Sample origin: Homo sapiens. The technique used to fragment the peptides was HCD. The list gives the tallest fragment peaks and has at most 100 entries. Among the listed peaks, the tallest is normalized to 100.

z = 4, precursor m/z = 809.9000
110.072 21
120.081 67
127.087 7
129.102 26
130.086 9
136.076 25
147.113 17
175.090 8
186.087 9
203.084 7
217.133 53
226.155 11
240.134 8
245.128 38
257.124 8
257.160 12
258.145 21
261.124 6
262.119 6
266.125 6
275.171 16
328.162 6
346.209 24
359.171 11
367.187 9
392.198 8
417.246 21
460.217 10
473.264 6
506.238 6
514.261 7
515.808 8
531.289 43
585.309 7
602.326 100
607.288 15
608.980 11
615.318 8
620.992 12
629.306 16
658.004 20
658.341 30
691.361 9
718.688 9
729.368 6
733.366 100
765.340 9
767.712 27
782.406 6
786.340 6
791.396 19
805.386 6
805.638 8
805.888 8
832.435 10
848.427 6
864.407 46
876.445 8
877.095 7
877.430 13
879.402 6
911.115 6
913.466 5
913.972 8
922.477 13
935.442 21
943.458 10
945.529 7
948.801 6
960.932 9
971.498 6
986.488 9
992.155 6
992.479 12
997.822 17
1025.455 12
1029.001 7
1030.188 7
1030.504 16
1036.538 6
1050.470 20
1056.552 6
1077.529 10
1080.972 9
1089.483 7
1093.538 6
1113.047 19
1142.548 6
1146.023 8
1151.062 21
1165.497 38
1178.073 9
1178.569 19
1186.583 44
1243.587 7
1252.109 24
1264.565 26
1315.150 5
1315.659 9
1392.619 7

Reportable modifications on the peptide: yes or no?
Yes; acetylation on the N-terminus.

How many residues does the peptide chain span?
The peptide is 27 residues long.

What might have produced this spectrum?
[Acetyl]-KNSWFKILQEYVEHQVDDAMMANAAQK - high, 90%

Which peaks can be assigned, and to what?
110.072,imm H
120.081,imm F
129.102,y1-H2O
130.086,y1-NH3
136.076,imm Y
147.113,y1
175.090,internal AM-CO
186.087,internal AN
203.084,internal AM
257.124,internal ANA
257.160,a2
258.145,y2-NH3
266.125,internal HQ
275.171,y2
328.162,internal ANAA
346.209,y3
367.187,y7++
417.246,y4
514.261,y5-NH3
531.289,y5
602.326,y6
658.341,b15+++
691.361,b16+++
733.366,y7
765.340,y14++
805.386,p-H2O++++
805.638,p-NH3++++
805.888,p-NH3++++ M+1
864.407,y8
879.402,y16++
913.972,b14-H2O++
935.442,y9
960.932,y17++
1025.455,y18++
1036.538,b16++
1050.470,y10
1080.972,y19-NH3++
1089.483,y19++
1142.548,b18-H2O++
1146.023,y20++
1165.497,y11
1178.073,b19-H2O++
1178.569,b19-NH3++
1243.587,b20-H2O++
1264.565,y12
1392.619,y13

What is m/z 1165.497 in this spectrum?
At m/z 1165.497 the ion is y11, which denotes the last 11 residues (DDAMMANAAQK), charge 1+.

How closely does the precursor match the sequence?
Calculated m/z 809.8930 implies an error of +8.6 ppm.